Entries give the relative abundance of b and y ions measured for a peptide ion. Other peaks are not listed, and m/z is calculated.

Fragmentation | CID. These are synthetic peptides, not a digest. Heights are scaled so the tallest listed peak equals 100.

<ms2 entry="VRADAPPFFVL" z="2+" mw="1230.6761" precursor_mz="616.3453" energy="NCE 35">
<mz>231.17 378.24 427.73 442.24 501.26 513.28 550.80 566.81 719.41 854.45 976.51 1001.52</mz>
<RelativeIntensity>2 2 2 2 42 9 100 4 7 6 1 14</RelativeIntensity>
<assignment>"y2" "y3" "b8²⁺" "b4" "b9²⁺" "b5" "b10²⁺" "y10²⁺" "y6" "b8" "y9" "b9"</assignment>
</ms2>

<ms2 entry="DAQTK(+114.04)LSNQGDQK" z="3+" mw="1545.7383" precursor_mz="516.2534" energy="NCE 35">
<mz>187.07 275.17 288.14 315.13 329.66 345.16 386.20 388.68 390.20 416.18 429.72 445.22 447.22 486.74 550.77 566.29 575.28 579.28 616.82 636.79 658.32 680.84 689.32 700.82 716.36 771.40 776.35 858.43 889.44 972.47</mz>
<RelativeIntensity>21 19 3 11 5 11 5 32 4 17 9 62 30 14 17 54 13 7 92 21 23 100 34 8 4 11 16 4 4 2</RelativeIntensity>
<assignment>"b2" "y2" "y5²⁺" "b3" "b5²⁺" "y6²⁺" "b6²⁺" "y7²⁺" "y3" "b4" "b7²⁺" "y8²⁺" "y4" "b8²⁺" "b9²⁺" "y9²⁺" "y5" "b10²⁺" "y10²⁺" "b11²⁺" "b5" "y11²⁺" "y6" "b12²⁺" "y12²⁺" "b6" "y7" "b7" "y8" "b8"</assignment>
</ms2>

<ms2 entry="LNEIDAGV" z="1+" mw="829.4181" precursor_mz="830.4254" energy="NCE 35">
<mz>357.18 361.17 470.26 474.26 585.29 603.30 656.33 713.35 717.34</mz>
<RelativeIntensity>36 4 37 11 51 13 100 85 3</RelativeIntensity>
<assignment>"b3" "y4" "b4" "y5" "b5" "y6" "b6" "b7" "y7"</assignment>
</ms2>

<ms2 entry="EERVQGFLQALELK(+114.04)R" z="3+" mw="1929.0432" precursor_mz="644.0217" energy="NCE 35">
<mz>209.13 257.63 259.09 265.67 321.66 330.20 386.74 415.19 417.26 422.26 423.71 480.25 486.29 514.26 530.34 542.83 544.28 579.80 616.36 636.34 659.38 699.34 700.86 708.90 757.40 758.44 772.47 836.49 843.50 846.41 878.47 901.01 959.49 971.56 1084.65 1087.55 1158.59 1271.67</mz>
<RelativeIntensity>1 1 2 1 6 3 12 14 45 8 7 16 12 10 89 12 36 70 26 12 100 7 27 4 17 8 68 4 54 22 22 4 19 15 2 10 10 2</RelativeIntensity>
<assignment>"y2²⁺" "b4²⁺" "b2" "y3²⁺" "b5²⁺" "y4²⁺" "y5²⁺" "b3" "y2" "y6²⁺" "b7²⁺" "b8²⁺" "y7²⁺" "b4" "y3" "y8²⁺" "b9²⁺" "b10²⁺" "y9²⁺" "b11²⁺" "y4" "b6" "b12²⁺" "y11²⁺" "b13²⁺" "y12²⁺" "y5" "y13²⁺" "y6" "b7" "b14²⁺" "y14²⁺" "b8" "y7" "y8" "b9" "b10" "b11"</assignment>
</ms2>

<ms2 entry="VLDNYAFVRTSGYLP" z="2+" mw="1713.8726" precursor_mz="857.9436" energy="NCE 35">
<mz>605.29 637.32 676.33 694.35 743.87 793.42 800.41 823.40 892.49 922.47 1039.56 1078.57 1110.59 1179.62 1266.65 1323.67 1486.73 1599.82</mz>
<RelativeIntensity>2 1 1 6 24 10 100 2 3 3 4 2 3 2 4 2 11 4</RelativeIntensity>
<assignment>"b5" "y6" "b6" "y12²⁺" "b13²⁺" "y7" "b14²⁺" "b7" "y8" "b8" "y9" "b9" "y10" "b10" "b11" "b12" "b13" "b14"</assignment>
</ms2>

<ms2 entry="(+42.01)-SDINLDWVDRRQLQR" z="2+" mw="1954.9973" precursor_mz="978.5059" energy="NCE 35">
<mz>358.16 416.26 472.20 486.28 544.32 585.29 628.85 686.37 700.42 706.85 742.91 770.88 799.93 827.42 856.52 886.39 891.45 913.98 985.46 1070.62 1256.70 1412.69 1781.89</mz>
<RelativeIntensity>1 2 1 1 5 4 27 1 9 1 1 3 3 2 36 5 100 3 2 1 2 1 1</RelativeIntensity>
<assignment>"b3" "y3" "b4" "y7²⁺" "y4" "b5" "y9²⁺" "y10²⁺" "y5" "b11²⁺" "y11²⁺" "b12²⁺" "y12²⁺" "b13²⁺" "y6" "b7" "b14²⁺" "y14²⁺" "b8" "y8" "y9" "b11" "b14"</assignment>
</ms2>

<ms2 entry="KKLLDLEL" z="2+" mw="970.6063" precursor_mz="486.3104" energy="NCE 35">
<mz>242.19 257.20 261.14 356.24 370.28 374.23 420.76 422.26 598.39 602.34 711.48 715.42 840.52 843.52</mz>
<RelativeIntensity>3 8 6 4 9 9 100 4 31 3 31 4 39 11</RelativeIntensity>
<assignment>"b4²⁺" "b2" "y2" "b6²⁺" "b3" "y3" "b7²⁺" "y7²⁺" "b5" "y5" "b6" "y6" "b7" "y7"</assignment>
</ms2>

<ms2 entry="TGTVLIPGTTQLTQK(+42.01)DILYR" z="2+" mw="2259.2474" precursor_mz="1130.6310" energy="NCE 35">
<mz>451.27 472.28 564.35 585.36 679.38 838.45 840.48 849.48 895.00 941.53 951.54 977.54 1051.60 1069.59 1078.59 1182.67 1191.67 1283.72 1319.73 1411.78 1420.78 1521.83 1578.85 1581.88 1675.90 1788.99 1810.00 1923.08</mz>
<RelativeIntensity>4 6 3 13 3 34 2 3 14 1 2 3 1 2 7 2 4 1 2 1 4 1 2 1 100 4 2 1</RelativeIntensity>
<assignment>"y3" "b5" "y4" "b6" "y5" "y14²⁺" "b9" "y6" "y15²⁺" "b10" "y16²⁺" "y7" "y18²⁺" "b11" "y8" "b12" "y9" "b13" "y10" "b14" "y11" "y12" "y13" "b15" "y14" "y15" "b17" "b18"</assignment>
</ms2>

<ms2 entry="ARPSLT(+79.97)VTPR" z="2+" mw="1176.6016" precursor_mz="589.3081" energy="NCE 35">
<mz>175.12 228.15 263.16 272.17 325.20 327.15 353.67 373.22 383.70 403.20 412.23 427.21 453.73 472.29 475.74 502.25 525.31 553.79 653.30 706.33 766.39 805.40 853.42 906.44 950.47 1003.50</mz>
<RelativeIntensity>16 27 7 93 8 4 8 73 33 4 4 8 10 100 27 30 43 47 5 17 9 43 14 22 71 20</RelativeIntensity>
<assignment>"y1" "b2" "b5²⁺" "y2" "b3" "y5²⁺" "b6²⁺" "y3" "y6²⁺" "b7²⁺" "b4" "y7²⁺" "b8²⁺" "y4" "y8²⁺" "b9²⁺" "b5" "y9²⁺" "y5" "b6" "y6" "b7" "y7" "b8" "y8" "b9"</assignment>
</ms2>

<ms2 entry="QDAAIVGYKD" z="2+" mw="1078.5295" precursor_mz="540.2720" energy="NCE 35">
<mz>244.09 262.14 315.13 383.21 386.17 418.73 425.20 473.75 476.24 482.22 499.25 581.29 598.32 655.34 694.38 765.41 818.40 836.45 951.48</mz>
<RelativeIntensity>5 9 4 2 3 2 5 6 4 100 6 66 6 3 17 7 9 12 2</RelativeIntensity>
<assignment>"b2" "y2" "b3" "y7²⁺" "b4" "y8²⁺" "y3" "b9²⁺" "y9²⁺" "y4" "b5" "y5" "b6" "b7" "y6" "y7" "b8" "y8" "y9"</assignment>
</ms2>

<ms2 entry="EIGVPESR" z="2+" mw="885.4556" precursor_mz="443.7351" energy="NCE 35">
<mz>243.13 244.63 262.15 399.22 488.25 644.34</mz>
<RelativeIntensity>3 2 1 10 100 9</RelativeIntensity>
<assignment>"b2" "y4²⁺" "y2" "b4" "y4" "y6"</assignment>
</ms2>